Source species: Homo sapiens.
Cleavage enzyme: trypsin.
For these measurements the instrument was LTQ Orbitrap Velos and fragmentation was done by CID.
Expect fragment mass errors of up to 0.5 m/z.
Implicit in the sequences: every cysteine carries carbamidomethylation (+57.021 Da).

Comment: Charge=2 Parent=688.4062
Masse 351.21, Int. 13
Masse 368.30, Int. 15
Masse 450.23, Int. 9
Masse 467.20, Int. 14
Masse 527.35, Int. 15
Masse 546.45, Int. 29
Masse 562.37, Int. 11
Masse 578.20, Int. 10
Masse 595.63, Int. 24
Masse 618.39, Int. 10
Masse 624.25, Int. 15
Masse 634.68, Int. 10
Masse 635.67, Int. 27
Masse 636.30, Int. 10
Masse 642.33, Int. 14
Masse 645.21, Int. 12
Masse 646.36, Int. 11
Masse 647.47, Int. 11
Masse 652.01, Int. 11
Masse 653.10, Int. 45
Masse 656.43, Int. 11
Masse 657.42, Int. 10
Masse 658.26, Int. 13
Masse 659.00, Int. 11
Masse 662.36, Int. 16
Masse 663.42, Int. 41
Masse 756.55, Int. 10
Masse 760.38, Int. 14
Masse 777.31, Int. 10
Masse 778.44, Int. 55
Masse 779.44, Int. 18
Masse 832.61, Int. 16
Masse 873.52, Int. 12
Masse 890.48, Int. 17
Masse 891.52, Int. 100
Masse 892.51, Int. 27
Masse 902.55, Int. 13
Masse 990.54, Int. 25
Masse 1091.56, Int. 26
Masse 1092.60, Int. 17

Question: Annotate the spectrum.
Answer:
562.37	y4+
663.42	y5+
778.44	y6+
891.52	y7+
990.54	y8+
1091.56	y9+
546.45	y9++
653.10	y11++
760.38	y6-H2O+
873.52	y7-H2O+
467.20	b5-H2O+
779.44	y6+ M+1
892.51	y7+ M+1
1092.60	y9+ M+1

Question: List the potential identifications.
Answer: ANVTVLDTQIR(+10.01)K(+8.01) [99%]

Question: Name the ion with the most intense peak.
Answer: m/z: 891.52 | Ion: y7+ | Description: the last 7 residues (LDTQIRK), charge 1+

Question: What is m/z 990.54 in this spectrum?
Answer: m/z 990.54, ion y8+, the last 8 residues (VLDTQIRK), charge 1+.

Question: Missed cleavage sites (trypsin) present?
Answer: Missed cleavages: none.